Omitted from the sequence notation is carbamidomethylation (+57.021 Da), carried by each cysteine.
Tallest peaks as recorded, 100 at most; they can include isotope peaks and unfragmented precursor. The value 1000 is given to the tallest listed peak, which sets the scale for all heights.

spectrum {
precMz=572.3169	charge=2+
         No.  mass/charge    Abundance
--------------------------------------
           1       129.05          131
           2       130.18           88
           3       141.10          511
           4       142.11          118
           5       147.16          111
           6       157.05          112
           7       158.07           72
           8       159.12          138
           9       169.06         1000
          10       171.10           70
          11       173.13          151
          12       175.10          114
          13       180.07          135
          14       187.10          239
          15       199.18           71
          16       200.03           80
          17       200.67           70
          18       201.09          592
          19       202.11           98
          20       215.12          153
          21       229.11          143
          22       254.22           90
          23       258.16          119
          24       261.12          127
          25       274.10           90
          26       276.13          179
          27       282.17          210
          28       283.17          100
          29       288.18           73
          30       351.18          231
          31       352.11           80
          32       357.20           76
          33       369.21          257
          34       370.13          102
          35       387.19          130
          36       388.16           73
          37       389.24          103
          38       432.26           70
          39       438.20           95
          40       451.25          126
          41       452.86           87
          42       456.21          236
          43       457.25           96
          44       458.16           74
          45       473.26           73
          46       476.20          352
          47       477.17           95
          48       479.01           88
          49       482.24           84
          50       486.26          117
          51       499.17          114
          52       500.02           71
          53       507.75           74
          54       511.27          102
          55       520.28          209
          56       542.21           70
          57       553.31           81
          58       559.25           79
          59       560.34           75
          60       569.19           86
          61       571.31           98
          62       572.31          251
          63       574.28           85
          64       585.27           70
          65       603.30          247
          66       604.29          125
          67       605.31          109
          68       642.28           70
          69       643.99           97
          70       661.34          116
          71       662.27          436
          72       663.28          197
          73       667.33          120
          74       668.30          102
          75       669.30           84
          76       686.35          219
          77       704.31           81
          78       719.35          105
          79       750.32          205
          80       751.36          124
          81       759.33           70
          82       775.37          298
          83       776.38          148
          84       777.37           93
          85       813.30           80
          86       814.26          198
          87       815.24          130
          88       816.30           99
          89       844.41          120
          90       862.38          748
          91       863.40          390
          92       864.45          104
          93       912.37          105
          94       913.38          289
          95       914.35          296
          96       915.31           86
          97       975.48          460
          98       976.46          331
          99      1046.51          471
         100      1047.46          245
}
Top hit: PALSLGESLEK, 0.99
Modifications: none; Formula: C50H86N12O18; Mass error: +0.8 ppm; Bonds covered: 9 of 10; Source protein: Putative sensor protein (Tery_4298, Q10WT1); Location: 402-412; Observed mass: 1142.619 Da; Stretches of unproven order: G6-E7
Labelled peaks: 147.16 -> y1; 276.13 -> y2; 389.24 -> y3; 476.20 -> y4; 662.27 -> y6; 775.37 -> y7; 862.38 -> y8; 975.48 -> y9; 1046.51 -> y10; 169.06 -> b2; 282.17 -> b3; 369.21 -> b4; 482.24 -> b5; 129.05 -> y1-H2O; 844.41 -> y8-H2O; 351.18 -> b4-H2O; 141.10 -> a2; 254.22 -> a3; 477.17 -> y4 isotope; 663.28 -> y6 isotope; 776.38 -> y7 isotope; 863.40 -> y8 isotope; 976.46 -> y9 isotope; 1047.46 -> y10 isotope

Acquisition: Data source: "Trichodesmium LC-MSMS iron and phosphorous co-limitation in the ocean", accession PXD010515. Taxon: Trichodesmium erythraeum IMS101. Sample details: strain: IMS101. The digest was prepared with trypsin. For these measurements the instrument was Orbitrap Fusion. Fragment masses are of low resolution, good to about 0.5 m/z.